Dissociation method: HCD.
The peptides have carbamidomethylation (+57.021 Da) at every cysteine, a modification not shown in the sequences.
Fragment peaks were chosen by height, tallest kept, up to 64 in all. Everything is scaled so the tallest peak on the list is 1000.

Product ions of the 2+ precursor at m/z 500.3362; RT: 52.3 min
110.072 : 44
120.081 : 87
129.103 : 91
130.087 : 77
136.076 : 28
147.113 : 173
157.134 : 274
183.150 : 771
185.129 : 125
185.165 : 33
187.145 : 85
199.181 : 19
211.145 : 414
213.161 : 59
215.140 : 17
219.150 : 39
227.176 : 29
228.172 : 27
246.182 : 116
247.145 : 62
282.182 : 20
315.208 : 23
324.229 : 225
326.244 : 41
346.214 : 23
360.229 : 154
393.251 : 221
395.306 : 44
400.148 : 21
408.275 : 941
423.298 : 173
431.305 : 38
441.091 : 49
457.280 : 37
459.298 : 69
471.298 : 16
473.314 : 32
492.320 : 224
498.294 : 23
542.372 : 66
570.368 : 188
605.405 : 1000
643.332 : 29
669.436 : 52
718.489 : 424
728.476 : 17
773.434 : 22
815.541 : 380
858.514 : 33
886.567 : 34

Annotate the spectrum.
147.113 = y1 +K, 246.182 = y2 +V, 393.251 = y3 +F, 492.320 = y4 +V, 605.405 = y5 +I, 718.489 = y6 +I, 815.541 = y7 +P, 408.275 = y7++, 185.129 = b2 +LA, 282.182 = b3 +P, 129.103 = y1-H2O, 130.087 = y1-NH3, 228.172 = y2-H2O, 157.134 = a2, 183.150 = internal PI-CO, 185.165 = internal IV-CO, 199.181 = internal II-CO, 211.145 = internal PI, 213.161 = internal IV, 219.150 = internal VF-CO, 227.176 = internal II, 247.145 = internal VF, 324.229 = internal PII, 326.244 = internal IIV, 346.214 = internal VFV, 360.229 = internal IVF, 423.298 = internal PIIV, 459.298 = internal IVFV, 473.314 = internal IIVF, 570.368 = internal PIIVF, 669.436 = internal PIIVFV, 120.081 = immonium F

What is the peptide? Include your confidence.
{"LAPIIVFVK": "99%"}

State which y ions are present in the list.
y1, y2, y3, y4, y5, y6 and y7.

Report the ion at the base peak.
The signal at m/z 605.405 is annotated y5: the last 5 residues (IVFVK), charge 1+.

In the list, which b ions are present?
b2 and b3.

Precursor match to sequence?
Using the theoretical m/z of 500.3337, one obtains an error of +5.0 ppm.